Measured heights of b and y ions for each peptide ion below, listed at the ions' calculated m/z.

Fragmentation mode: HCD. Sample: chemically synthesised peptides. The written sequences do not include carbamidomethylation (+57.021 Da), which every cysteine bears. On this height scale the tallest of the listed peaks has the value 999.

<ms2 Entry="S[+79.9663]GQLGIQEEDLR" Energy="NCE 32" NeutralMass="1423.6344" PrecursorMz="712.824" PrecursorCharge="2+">
<mzs>175.119 225.027 288.203 353.086 403.230 466.170 523.191 532.273 536.785 661.315 789.374 902.458 959.479 1072.563</mzs>
<intensities>80 20 390 410 60 30 30 90 20 170 440 220 999 689</intensities>
<annotation>"y1" "b2" "y2" "b3" "y3" "b4" "b5" "y4" "y9++" "y5" "y6" "y7" "y8" "y9"</annotation>
</ms2>

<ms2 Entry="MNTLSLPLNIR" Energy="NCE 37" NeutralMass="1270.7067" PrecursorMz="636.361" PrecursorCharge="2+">
<mzs>175.119 246.091 288.203 306.695 347.138 402.246 515.330 612.383 725.467 812.499 925.583 1026.631 1140.674</mzs>
<intensities>160 380 50 30 230 40 40 879 230 999 310 250 50</intensities>
<annotation>"y1" "b2" "y2" "y5++" "b3" "y3" "y4" "y5" "y6" "y7" "y8" "y9" "y10"</annotation>
</ms2>

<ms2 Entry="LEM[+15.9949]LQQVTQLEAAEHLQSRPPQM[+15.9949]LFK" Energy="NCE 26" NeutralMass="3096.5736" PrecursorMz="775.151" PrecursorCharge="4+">
<mzs>147.113 204.136 243.134 390.169 503.253 624.332 631.312 633.324 671.019 713.705 747.388 749.403 780.411 813.925 823.097 849.443 858.439 865.783 869.427 876.465 884.962 903.478 949.483 952.490 959.487 1006.025 1070.054 1120.578 1170.112 1234.142</mzs>
<intensities>307 77 538 999 230 154 384 77 230 154 922 384 461 230 307 384 230 307 154 154 538 230 999 77 77 538 307 692 230 307</intensities>
<annotation>"y1" "y3++" "b2" "b3" "b4" "y10++" "b5" "y16+++" "y17+++" "y18+++" "y19+++" "y12++" "y20+++" "y13++" "y21+++" "y14++" "b7" "y22+++" "b15++" "y7" "y15++" "y23+++" "y16++" "y24+++" "b8" "y17++" "y18++" "y19++" "y20++" "y21++"</annotation>
</ms2>

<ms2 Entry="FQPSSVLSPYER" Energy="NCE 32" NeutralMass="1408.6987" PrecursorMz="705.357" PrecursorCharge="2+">
<mzs>175.119 276.134 547.251 564.278 567.793 651.310 764.394 863.462 950.494 1037.526 1134.579</mzs>
<intensities>100 210 10 120 180 250 250 70 170 190 999</intensities>
<annotation>"y1" "b2" "b5" "y4" "y10++" "y5" "y6" "y7" "y8" "y9" "y10"</annotation>
</ms2>

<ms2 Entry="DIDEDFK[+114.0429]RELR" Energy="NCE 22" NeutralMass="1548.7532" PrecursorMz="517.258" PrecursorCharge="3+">
<mzs>229.118 344.145 481.780 539.294 603.815 661.328</mzs>
<intensities>80 10 20 30 80 999</intensities>
<annotation>"b2" "b3" "y6++" "y7++" "y8++" "y9++"</annotation>
</ms2>

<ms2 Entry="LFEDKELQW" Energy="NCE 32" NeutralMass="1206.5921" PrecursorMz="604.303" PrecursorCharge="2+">
<mzs>205.097 261.160 333.156 505.229 633.324 703.377 762.367 818.404 875.451 947.447 1003.509 1094.515</mzs>
<intensities>999 450 130 80 120 110 430 250 330 709 300 270</intensities>
<annotation>"y1" "b2" "y2" "b4" "b5" "y5" "b6" "y6" "b7" "y7" "b8" "y8"</annotation>
</ms2>

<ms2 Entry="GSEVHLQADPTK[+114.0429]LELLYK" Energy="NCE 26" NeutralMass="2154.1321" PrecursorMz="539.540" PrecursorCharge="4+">
<mzs>145.061 147.113 274.103 310.176 376.190 406.908 411.709 423.260 469.222 510.231 510.808 536.344 561.332 568.273 594.996 609.858 623.315 628.019 667.372 671.033 689.341 700.044 702.890 751.373 778.471 822.410 823.462 866.947 891.991 937.437 1020.609 1121.656</mzs>
<intensities>170 60 20 110 20 20 10 60 100 10 70 90 10 10 60 999 20 230 40 450 20 50 40 30 230 20 30 20 20 60 40 10</intensities>
<annotation>"b2" "y1" "b3" "y2" "b7++" "y9+++" "b8++" "y3" "b9++" "b5" "y7++" "y4" "y8++" "b11++" "y14+++" "y9++" "b6" "y15+++" "y10++" "y16+++" "b12++" "y17+++" "y11++" "b7" "y6" "b8" "y13++" "b15++" "y14++" "b9" "y7" "y8"</annotation>
</ms2>